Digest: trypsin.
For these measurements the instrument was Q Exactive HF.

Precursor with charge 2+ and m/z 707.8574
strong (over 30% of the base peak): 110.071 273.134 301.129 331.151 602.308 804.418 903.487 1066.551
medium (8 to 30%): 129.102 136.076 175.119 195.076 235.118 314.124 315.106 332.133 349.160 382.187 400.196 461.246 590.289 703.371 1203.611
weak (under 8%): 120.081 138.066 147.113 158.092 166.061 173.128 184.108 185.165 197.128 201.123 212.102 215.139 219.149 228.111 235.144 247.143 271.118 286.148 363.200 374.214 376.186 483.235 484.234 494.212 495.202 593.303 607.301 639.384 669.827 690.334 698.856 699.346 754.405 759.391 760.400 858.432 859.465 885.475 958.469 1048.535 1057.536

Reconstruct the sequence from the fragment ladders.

Taking the precursor at m/z 707.8574 with its charge of 2+, we get a neutral mass of 1413.700 Da.

The y series goes from the C-terminus, and its starting value is water plus a proton (19.018):
y1 175.119: +156.101 = R
y? 374.214: +199.095 = a gap (could be A + Q, in either order)
y? 461.246: +87.032 = S
y? 590.289: +129.043 = E
y? 703.371: +113.082 = L/I
y? 804.418: +101.047 = T
y? 903.487: +99.069 = V
y? 1066.551: +163.064 = Y
y? 1203.611: +137.060 = H
Delta (MH+ - last y): 211.10 = a gap (could be N + P, in either order)

b ladder as read from the N-terminus, with a proton (1.007) as the base:
b2 212.102: +211.095 = a gap (could be N + P, in either order)
b3 349.160: +137.058 = H

These steps get as far as {211.095}HYVTLES{199.095}R, leaving the gaps open. L is written for L/I.

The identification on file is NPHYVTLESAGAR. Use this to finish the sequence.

NP weighs 211.096, for the gap of 211.095.
AGA weighs 199.096, for the gap of 199.095.
Peptide mass: 1413.700 Da (calculated).

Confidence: 99%
Matched peaks:
m/z 110.071: immonium H
m/z 136.076: immonium Y
m/z 158.092: y1-NH3
m/z 173.128: internal-VT-CO
m/z 175.119: y1
m/z 184.108: a2
m/z 195.076: b2-NH3
m/z 197.128: internal-TL-H2O
m/z 201.123: internal-VT
m/z 212.102: b2
m/z 215.139: internal-TL
m/z 235.118: internal-PH
m/z 273.134: internal-HY-CO
m/z 286.148: y3-NH3
m/z 301.129: internal-HY
m/z 331.151: b3-H2O
m/z 332.133: b3-NH3
m/z 349.160: b3
m/z 374.214: y4
m/z 400.196: internal-HYV
m/z 461.246: y5
m/z 494.212: b4-H2O
m/z 495.202: b4-NH3
m/z 590.289: y6
m/z 593.303: y11-H2O(2+)
m/z 602.308: y11(2+)
m/z 698.856: p-H2O(2+)
m/z 699.346: p-NH3(2+)
m/z 703.371: y7
m/z 804.418: y8
m/z 885.475: y9-H2O
m/z 903.487: y9
m/z 1048.535: y10-H2O
m/z 1066.551: y10
m/z 1203.611: y11